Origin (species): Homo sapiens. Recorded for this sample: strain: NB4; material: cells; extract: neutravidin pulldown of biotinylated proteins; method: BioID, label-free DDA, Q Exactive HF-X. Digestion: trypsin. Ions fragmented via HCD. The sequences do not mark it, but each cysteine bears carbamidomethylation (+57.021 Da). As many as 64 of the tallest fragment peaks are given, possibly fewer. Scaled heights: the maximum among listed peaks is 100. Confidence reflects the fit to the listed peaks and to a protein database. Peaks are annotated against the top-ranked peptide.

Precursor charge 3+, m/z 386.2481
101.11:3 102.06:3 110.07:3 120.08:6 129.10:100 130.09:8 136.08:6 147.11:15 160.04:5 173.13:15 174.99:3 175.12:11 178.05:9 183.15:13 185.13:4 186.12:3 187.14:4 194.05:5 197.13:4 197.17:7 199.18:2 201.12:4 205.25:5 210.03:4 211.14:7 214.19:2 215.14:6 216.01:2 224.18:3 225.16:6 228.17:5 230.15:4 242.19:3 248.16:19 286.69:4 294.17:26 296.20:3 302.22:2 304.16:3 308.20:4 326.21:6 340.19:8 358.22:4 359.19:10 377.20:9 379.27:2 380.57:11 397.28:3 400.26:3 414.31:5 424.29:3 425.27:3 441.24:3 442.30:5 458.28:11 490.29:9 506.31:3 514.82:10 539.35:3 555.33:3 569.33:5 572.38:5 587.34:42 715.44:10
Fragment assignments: 147.11 is y1, 248.16 is y2, 377.20 is y3, 490.29 is y4, 587.34 is y5, 294.17 is y5 2+, 715.44 is y6, 358.22 is y6 2+, 458.28 is y8 2+, 514.82 is y9 2+, 242.19 is b2, 442.30 is b4, 129.10 is y1-H2O, 130.09 is y1-NH3, 230.15 is y2-H2O, 359.19 is y3-H2O, 569.33 is y5-H2O, 506.31 is y9-NH3 2+, 224.18 is b2-H2O, 225.16 is b2-NH3, 326.21 is b3-NH3, 424.29 is b4-H2O, 425.27 is b4-NH3, 101.11 is a1, 214.19 is a2, 414.31 is a4, 380.57 is p-NH3 3+, 173.13 is internal TV-CO, 183.15 is internal PI-CO, 187.14 is internal LT-CO, 197.13 is internal LT-H2O, 201.12 is internal TV, 211.14 is internal PI, 215.14 is internal LT, 228.17 is internal VK, 340.19 is internal PIE, 441.24 is internal PIET, 102.06 is immonium E
Ranked matches:
1. KLTVKPIETK [0.99]
Modified residues: none | Molecular formula: C53H97N13O15 | Bond coverage: 8 of 9 | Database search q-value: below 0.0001 | Protein: PSME3-interacting protein (PSME3IP1, Q9GZU8) | Position in protein: 135-144 | Order not fixed by the main ion series: T3-V4